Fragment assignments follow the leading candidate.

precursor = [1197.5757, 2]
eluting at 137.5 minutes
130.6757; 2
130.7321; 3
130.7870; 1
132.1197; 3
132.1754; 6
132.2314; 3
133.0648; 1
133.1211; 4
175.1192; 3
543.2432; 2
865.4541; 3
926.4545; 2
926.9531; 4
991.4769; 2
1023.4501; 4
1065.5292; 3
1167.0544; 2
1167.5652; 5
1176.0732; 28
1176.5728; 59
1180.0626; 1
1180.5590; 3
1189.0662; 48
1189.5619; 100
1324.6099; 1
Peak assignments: 175.1192 = y1 | 865.4541 = y7 | 1065.5292 = y9 | 926.4545 = y15²⁺ | 543.2432 = b4 | 1176.5728 = y10-H2O | 1189.0662 = parent-NH3²⁺ | 926.9531 = y15²⁺+i | 1189.5619 = parent-NH3²⁺+i
Sequences that fit:
* [+43.0058]-LQEEMLQREEAENTLQSFR | long shot

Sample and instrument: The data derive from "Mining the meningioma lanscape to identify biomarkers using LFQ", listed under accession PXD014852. Sample source (organism): Homo sapiens. Snap-frozen tissue washed in PBS, lysed in 8 M urea with sonication, trypsin digested, C18 cleanup; 1 µg peptides on nano-LC Q Exactive, 240 min gradient, label-free DDA. Conditions of this sample: material: brain tumor tissue; clinical group: meningioma. Proteolysis: trypsin. The fragmentation method was HCD, and the measurements were made on Q Exactive.